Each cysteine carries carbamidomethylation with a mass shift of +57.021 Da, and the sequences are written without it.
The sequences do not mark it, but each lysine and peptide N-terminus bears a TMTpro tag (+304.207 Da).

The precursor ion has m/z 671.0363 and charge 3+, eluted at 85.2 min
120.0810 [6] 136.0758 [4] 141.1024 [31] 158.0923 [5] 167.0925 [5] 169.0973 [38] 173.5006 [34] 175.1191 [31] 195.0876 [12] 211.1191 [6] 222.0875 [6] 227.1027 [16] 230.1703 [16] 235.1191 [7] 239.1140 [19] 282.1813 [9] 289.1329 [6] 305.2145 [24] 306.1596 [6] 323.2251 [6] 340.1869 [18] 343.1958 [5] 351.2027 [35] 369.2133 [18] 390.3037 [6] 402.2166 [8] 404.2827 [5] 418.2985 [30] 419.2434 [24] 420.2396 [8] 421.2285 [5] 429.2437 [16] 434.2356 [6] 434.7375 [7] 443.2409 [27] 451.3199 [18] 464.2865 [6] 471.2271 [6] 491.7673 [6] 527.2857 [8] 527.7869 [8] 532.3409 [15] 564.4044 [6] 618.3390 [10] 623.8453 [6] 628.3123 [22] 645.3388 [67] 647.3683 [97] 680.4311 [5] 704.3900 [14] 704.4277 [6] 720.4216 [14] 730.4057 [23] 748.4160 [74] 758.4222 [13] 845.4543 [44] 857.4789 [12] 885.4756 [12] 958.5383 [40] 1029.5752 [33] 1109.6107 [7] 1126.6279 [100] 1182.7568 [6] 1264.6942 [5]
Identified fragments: 175.1191 (y1), 306.1596 (y2), 419.2434 (y3), 645.3388 (y5), 758.4222 (y6), 845.4543 (y7), 958.5383 (y8), 1029.5752 (y9), 1126.6279 (y10), 418.2985 (b1), 532.3409 (b2), 647.3683 (b3), 748.4160 (b4), 885.4756 (b5), 443.2409 (b5++), 491.7673 (b6++), 527.2857 (b7++), 158.0923 (y1-NH3), 289.1329 (y2-NH3), 402.2166 (y3-NH3), 628.3123 (y5-NH3), 1109.6107 (y10-NH3), 730.4057 (b4-H2O), 434.2356 (b5-H2O++), 618.3390 (b9-H2O++), 390.3037 (a1), 720.4216 (a4), 857.4789 (a5), 141.1024 (internal PA-CO), 169.0973 (internal PA), 211.1191 (internal TH-CO), 227.1027 (internal PE), 235.1191 (internal HP), 239.1140 (internal TH), 282.1813 (internal PAL), 340.1869 (internal IPE), 369.2133 (internal PALS), 471.2271 (internal PELM), 305.2145 (cleaved tag), 527.7869 (b7++ iso1)
Peptide call: LNDTHPALSIPELMR (confident)
PTMs: only the fixed ones | Molecular formula: C82[13C]7H148N22[15N]2O26S | Monoisotopic mass: 2010.0893 Da | Mass error: -1.1 ppm | Explained intensity: 79% | Cleavages seen: 13 of 14

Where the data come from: The specimen is from Rattus norvegicus. Sample details: material: whole brain. Protease for the digest: trypsin. Instrument: Orbitrap Fusion; fragmentation: HCD.